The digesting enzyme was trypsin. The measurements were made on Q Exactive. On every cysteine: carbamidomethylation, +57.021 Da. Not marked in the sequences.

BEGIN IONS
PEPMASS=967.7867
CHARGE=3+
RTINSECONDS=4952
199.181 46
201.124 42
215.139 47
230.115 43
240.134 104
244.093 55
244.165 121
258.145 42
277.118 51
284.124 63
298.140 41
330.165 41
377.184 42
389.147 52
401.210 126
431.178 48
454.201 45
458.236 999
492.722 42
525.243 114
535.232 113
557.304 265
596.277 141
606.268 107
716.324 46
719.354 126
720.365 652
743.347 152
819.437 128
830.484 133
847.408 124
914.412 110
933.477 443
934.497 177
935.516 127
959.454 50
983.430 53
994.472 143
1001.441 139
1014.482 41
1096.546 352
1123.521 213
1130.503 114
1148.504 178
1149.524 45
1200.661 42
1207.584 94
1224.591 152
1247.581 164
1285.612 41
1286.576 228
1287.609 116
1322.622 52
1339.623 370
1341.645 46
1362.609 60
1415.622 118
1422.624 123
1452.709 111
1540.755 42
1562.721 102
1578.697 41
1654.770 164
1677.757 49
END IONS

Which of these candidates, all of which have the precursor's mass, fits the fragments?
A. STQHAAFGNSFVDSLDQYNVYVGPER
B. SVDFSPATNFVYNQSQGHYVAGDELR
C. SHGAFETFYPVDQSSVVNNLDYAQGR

A fits best. Per candidate, the matched b and y ions number 23 for A, 0 for B and 0 for C.

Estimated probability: 99%
Peak annotations:
y3 +PER 401.210
y4 +G 458.236
y5 +V 557.304
y6 +Y 720.365
y7 +V 819.437
y8 +N 933.477
y9 +Y 1096.546
y10 +Q 1224.591
y11 +D 1339.623
y12 +L 1452.709
y14 +DS 1654.770
y17++ +SFV 994.472
b4 454.201
b5 +A 525.243
b6 +A 596.277
b7 +F 743.347
b9 +GN 914.412
b10 +S 1001.441
b11 +F 1148.504
b12 +V 1247.581
b13 +D 1362.609
b15 +SL 1562.721
b16 +D 1677.757
y10-NH3 1207.584
b10-H2O 983.430
b11-H2O 1130.503
b14-H2O++ 716.324
internal SL 201.124
internal TQ 230.115
internal DQ 244.093
internal GPE 284.124
internal YNV 377.184
internal DSLD 431.178